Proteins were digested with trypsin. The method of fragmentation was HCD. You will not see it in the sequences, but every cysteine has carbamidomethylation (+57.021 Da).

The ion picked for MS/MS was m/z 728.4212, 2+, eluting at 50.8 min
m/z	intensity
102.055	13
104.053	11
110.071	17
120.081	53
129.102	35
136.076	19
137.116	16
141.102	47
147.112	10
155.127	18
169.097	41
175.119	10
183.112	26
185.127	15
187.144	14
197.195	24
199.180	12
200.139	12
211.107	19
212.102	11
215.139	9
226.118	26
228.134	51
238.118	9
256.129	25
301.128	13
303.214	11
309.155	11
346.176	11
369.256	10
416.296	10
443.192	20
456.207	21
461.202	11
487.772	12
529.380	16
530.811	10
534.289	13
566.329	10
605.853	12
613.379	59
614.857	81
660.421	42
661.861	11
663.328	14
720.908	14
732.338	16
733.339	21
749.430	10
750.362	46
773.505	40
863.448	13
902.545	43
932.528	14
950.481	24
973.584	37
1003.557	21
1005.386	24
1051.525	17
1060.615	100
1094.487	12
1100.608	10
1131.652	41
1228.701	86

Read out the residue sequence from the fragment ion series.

Neutral precursor mass: 1454.828 Da, from m/z 728.4212 at charge 2+.

The y ladder begins at 19.018 (water plus a proton) and is read from the C-terminus:
y1 147.112: +128.094 = K
y2 303.214: +156.102 = R
y3 416.296: +113.082 = L/I
y4 529.380: +113.084 = L/I
y5 660.421: +131.041 = M
y6 773.505: +113.084 = L/I
y7 902.545: +129.040 = E
y8 973.584: +71.039 = A
y9 1060.615: +87.031 = S
y10 1131.652: +71.037 = A
y11 1228.701: +97.049 = P
What is left from the last y ion to MH+: 227.13 = tentatively A + R, or L/I + N, or Q + V, order unknown

From these steps alone: {227.13}PASAELMLLRK. L = Leu or Ile.

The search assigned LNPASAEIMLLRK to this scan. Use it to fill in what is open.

227.13 = LN (calculated 227.127)
Total: 1454.828 Da calculated, 1454.828 Da from the precursor.

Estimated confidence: firm, 99%
Identified fragments:
ion	m/z
imm(E)	102.055
imm(M)	104.053
y1-18	129.102
internal PA-28	141.102
y1	147.112
internal PA	169.097
a2	200.139
b2-17	211.107
internal NP	212.102
b2	228.134
internal PAS-18	238.118
internal PAS	256.129
y2	303.214
y3	416.296
internal PASAE	456.207
y4	529.380
y9^2+	530.811
y10^2+	566.329
y11-18^2+	605.853
y11^2+	614.857
y5	660.421
y6	773.505
y7	902.545
y8	973.584
y9	1060.615
y10	1131.652
y11	1228.701